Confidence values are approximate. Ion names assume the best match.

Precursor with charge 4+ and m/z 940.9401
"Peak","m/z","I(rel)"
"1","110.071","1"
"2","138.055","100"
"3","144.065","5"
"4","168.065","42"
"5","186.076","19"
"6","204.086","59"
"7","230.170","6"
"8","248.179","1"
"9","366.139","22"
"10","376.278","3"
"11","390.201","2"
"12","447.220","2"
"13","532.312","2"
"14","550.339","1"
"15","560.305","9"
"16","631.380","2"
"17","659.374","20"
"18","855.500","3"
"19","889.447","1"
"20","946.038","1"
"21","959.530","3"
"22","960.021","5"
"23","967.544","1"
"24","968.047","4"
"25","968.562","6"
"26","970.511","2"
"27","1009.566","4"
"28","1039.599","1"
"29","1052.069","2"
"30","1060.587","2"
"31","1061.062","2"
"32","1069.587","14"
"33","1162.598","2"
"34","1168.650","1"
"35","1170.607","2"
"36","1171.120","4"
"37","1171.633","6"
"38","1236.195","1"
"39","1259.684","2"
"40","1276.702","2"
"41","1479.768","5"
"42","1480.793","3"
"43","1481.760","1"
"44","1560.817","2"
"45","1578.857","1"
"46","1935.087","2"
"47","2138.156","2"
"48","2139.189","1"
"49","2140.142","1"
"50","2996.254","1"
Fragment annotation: 376.28 is y1+, 1276.70 is y9+, 390.20 is b1+, 447.22 is b2+, 560.31 is b3+, 659.37 is b4+, 855.50 is b6+, 968.56 is b7+, 1039.60 is b8+, 1168.65 is b9+, 1259.68 is y9-NH3+, 532.31 is a3+, 631.38 is a4+, 138.06 is HexNAc fragment, 144.07 is HexNAc fragment, 168.07 is HexNAc-2H2O, 186.08 is HexNAc-H2O, 204.09 is HexNAc, 366.14 is HexHexNAc, 968.05 is Y0++, 1069.59 is Y1++, 1171.12 is Y2++, 1935.09 is Y0+, 2138.16 is Y1+, 230.17 is whole tag
Assignment: (tmt)-C(cam)GLVPVLAENYN(HexNAc5Hex5)K(tmt)
Reliability: probable
Modifications: a TMT 6/10/11-plex tag on the N-terminus, carbamidomethylation on C1, an N-glycan of composition HexNAc5Hex5 on N12 and a TMT 6/10/11-plex tag on K13; Chemical formula: C151[13C]8H260N24[15N]2O74S; Monoisotopic mass: 3759.7311 Da; Bond coverage: 9 of 12; Source protein: Serotransferrin (TF, P02787); Protein positions: 421-433; Protein's organism: Homo sapiens; Neutral mass: 3759.731 Da; Residues the ladder does not order: P5-V6, N10-N12

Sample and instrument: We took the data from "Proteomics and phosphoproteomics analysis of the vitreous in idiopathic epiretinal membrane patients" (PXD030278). This sample is of Homo sapiens origin. Vitreous lysed with protease and phosphatase inhibitors, acetone-precipitated, trypsin-digested, TMT-labelled, high-pH RP fractionated into 9 fractions, IMAC phosphopeptide enrichment; nanoLC-MS/MS on Orbitrap Exploris 480 with FAIMS, DDA HCD. The sample: material: vitreous humor. Digestion: trypsin. Instrument: Orbitrap Exploris 480, HCD.